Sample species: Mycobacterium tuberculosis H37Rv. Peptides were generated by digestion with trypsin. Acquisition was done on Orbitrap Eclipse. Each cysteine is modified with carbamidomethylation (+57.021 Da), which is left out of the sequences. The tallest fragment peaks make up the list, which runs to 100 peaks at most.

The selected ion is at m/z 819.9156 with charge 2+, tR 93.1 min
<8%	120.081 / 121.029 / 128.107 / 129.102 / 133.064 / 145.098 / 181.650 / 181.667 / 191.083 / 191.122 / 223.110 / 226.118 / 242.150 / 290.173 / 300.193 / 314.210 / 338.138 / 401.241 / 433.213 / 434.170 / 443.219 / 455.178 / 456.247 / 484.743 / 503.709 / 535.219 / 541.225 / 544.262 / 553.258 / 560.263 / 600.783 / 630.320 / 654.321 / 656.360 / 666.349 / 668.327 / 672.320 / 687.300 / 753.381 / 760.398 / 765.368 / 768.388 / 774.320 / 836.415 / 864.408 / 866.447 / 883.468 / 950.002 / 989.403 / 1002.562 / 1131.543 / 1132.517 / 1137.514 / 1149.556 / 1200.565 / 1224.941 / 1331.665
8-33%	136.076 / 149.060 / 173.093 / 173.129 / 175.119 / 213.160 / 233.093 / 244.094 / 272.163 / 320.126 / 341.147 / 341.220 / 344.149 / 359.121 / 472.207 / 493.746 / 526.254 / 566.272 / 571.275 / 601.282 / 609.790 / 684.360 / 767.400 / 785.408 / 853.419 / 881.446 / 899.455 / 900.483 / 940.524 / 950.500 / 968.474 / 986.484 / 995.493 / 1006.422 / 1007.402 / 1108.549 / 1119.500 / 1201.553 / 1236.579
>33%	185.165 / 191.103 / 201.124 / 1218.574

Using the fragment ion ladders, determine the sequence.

The neutral mass is 1637.817 Da for the 2+ precursor at m/z 819.9156.

b series, read from the N-terminus, starting from a proton (1.007):
b2 213.160: +212.153 = a gap (could be L/I + V, in either order)
b3 341.220: +128.060 = Q
b4 456.247: +115.027 = D
b5 571.275: +115.028 = D
b6 684.360: +113.085 = L/I
b7 785.408: +101.048 = T
b8 899.455: +114.047 = N
b9 986.484: +87.029 = S
b10 1149.556: +163.072 = Y
b11 1236.579: +87.023 = S
MH+ minus water minus the last b ion: 384.23 = a gap that this step does not resolve

Putting the steps together: (212.153 Da)QDDLTNSYS(384.23 Da). This is not a full sequence. L is written for L/I.

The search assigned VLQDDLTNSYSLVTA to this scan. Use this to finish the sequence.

- VL: calculated 212.152, observed 212.153
- LVTA: calculated 384.237, observed 384.23
Peptide mass: 1637.815 Da (calculated).

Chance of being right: 0.99
Assigned peaks: {"136.076": "immonium Y", "173.093": "y2-H2O", "173.129": "internal SL-CO", "185.165": "a2", "191.103": "y2", "201.124": "internal SL", "213.160": "b2", "242.150": "internal LQ", "244.094": "internal QD", "272.163": "y3-H2O", "290.173": "y3", "300.193": "internal SLV", "314.210": "internal LVT", "320.126": "internal SYS-H2O", "338.138": "internal SYS", "341.220": "b3", "344.149": "internal DDL", "359.121": "internal QDD", "401.241": "internal SLVT", "456.247": "b4", "472.207": "internal LQDD", "571.275": "b5", "666.349": "b6-H2O", "684.360": "b6", "767.400": "b7-H2O", "768.388": "b7-NH3", "785.408": "b7", "836.415": "y8-H2O", "881.446": "b8-H2O", "899.455": "b8", "968.474": "b9-H2O", "986.484": "b9", "1131.543": "b10-H2O", "1132.517": "b10-NH3", "1149.556": "b10", "1218.574": "b11-H2O", "1236.579": "b11", "1331.665": "b12-H2O"}